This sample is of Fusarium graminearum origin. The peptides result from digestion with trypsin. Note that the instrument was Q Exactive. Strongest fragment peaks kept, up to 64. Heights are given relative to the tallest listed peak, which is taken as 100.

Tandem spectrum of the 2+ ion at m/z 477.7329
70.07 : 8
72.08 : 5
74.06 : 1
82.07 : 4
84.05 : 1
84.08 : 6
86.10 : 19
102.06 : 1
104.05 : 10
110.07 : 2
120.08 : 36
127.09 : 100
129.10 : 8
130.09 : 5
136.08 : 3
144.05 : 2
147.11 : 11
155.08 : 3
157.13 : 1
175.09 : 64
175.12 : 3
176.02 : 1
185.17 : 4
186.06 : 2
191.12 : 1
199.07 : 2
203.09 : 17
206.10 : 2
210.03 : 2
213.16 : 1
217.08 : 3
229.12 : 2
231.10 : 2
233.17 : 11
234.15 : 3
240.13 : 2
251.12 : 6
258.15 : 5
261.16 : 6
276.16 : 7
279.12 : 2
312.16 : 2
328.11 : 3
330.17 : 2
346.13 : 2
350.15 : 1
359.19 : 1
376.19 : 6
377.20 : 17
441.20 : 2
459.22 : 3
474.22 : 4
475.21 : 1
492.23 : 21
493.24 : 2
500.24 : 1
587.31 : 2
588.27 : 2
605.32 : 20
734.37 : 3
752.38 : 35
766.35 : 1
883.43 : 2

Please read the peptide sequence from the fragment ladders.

The precursor sits at m/z 477.7329 with charge 2+, so the neutral mass is 953.451 Da.

y-ion series, C-terminus onward, starting at 19.018 (water plus a proton):
y1 147.11: +128.09 = K
y2 276.16: +129.05 = E
y3 377.20: +101.04 = T
y4 492.23: +115.03 = D
y5 605.32: +113.09 = L/I
y6 752.38: +147.06 = F
y7 883.43: +131.05 = M
Between the last y ion and the whole peptide (MH+): 71.03 = A

Reading from the N-terminal end, the b series starts at a proton (1.007):
b2 203.09: +202.08 = maybe A + M, or T + T; order not shown
b3 350.15: +147.06 = F

The sequence assigned to this spectrum is AMFLDTEK, and its computed mass is 953.453 Da. These steps cannot tell L from I.

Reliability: almost certain
Matched peaks: 147.11 (y1), 276.16 (y2), 377.20 (y3), 492.23 (y4), 605.32 (y5), 752.38 (y6), 883.43 (y7), 203.09 (b2), 350.15 (b3), 129.10 (y1-18), 130.09 (y1-17), 258.15 (y2-18), 359.19 (y3-18), 474.22 (y4-18), 475.21 (y4-17), 587.31 (y5-18), 734.37 (y6-18), 175.09 (a2), 199.07 (internal-DT-18), 217.08 (internal-DT), 229.12 (internal-LD), 231.10 (internal-TE), 233.17 (internal-FL-28), 251.12 (internal-MF-28), 261.16 (internal-FL), 279.12 (internal-MF), 312.16 (internal-LDT-18), 328.11 (internal-DTE-18), 330.17 (internal-LDT), 346.13 (internal-DTE), 376.19 (internal-FLD), 74.06 (immonium T), 84.05 (immonium E-18), 84.08 (immonium K-17), 86.10 (immonium L/I), 102.06 (immonium E), 104.05 (immonium M), 120.08 (immonium F)